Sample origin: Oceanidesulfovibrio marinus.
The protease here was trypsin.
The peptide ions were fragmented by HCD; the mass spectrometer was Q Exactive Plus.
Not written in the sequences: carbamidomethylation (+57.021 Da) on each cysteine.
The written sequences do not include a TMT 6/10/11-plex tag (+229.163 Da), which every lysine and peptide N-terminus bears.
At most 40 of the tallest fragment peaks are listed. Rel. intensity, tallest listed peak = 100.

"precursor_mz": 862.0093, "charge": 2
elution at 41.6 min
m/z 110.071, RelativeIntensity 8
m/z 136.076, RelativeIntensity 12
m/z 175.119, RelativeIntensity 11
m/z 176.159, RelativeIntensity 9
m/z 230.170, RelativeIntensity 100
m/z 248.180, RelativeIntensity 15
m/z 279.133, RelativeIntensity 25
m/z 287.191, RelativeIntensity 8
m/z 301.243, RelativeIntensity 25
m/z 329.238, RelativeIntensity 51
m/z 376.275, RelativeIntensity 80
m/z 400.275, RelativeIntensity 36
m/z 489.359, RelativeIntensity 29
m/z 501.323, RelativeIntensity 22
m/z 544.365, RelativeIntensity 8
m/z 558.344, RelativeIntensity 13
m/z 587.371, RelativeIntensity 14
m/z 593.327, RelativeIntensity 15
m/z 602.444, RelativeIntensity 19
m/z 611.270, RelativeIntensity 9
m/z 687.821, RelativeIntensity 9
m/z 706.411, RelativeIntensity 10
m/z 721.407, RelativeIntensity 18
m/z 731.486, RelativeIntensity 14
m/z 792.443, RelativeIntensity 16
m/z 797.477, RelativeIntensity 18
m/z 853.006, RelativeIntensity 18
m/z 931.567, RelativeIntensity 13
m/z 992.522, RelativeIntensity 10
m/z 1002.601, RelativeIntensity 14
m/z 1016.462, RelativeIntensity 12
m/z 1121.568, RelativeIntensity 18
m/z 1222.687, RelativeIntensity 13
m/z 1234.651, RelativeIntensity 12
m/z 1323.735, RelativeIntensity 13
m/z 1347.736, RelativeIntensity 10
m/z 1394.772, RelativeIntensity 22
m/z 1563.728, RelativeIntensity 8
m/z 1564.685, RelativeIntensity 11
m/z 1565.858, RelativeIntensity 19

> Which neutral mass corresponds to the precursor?
Subtract 1.00728 from the m/z and multiply the result by 2: 1722.004 Da.

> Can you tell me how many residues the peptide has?
12 amino acid residues.

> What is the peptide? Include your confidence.
  VATGYAAEEILK, 99%

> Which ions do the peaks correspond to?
[(230.170, "tag ion"), (376.275, "y(1)"), (329.238, "b(1)"), (400.275, "b(2)"), (489.359, "y(2)"), (301.243, "a(1)"), (501.323, "b(3)"), (1394.772, "y(11)"), (602.444, "y(3)"), (1121.568, "b(9)"), (721.407, "b(5)"), (853.006, "precursor-H2O++"), (792.443, "b(6)"), (731.486, "y(4)"), (1002.601, "y(7)"), (558.344, "b(4)"), (931.567, "y(6)"), (1323.735, "y(10)"), (1222.687, "y(9)"), (1234.651, "b(10)"), (136.076, "imm(Y)"), (1347.736, "b(11)"), (992.522, "b(8)")]

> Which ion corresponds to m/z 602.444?
m/z 602.444 corresponds to y(3), i.e. the last 3 residues (ILK), charge 1+.

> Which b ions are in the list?
b1, b2, b3, b4, b5, b6, b8, b9, b10 and b11.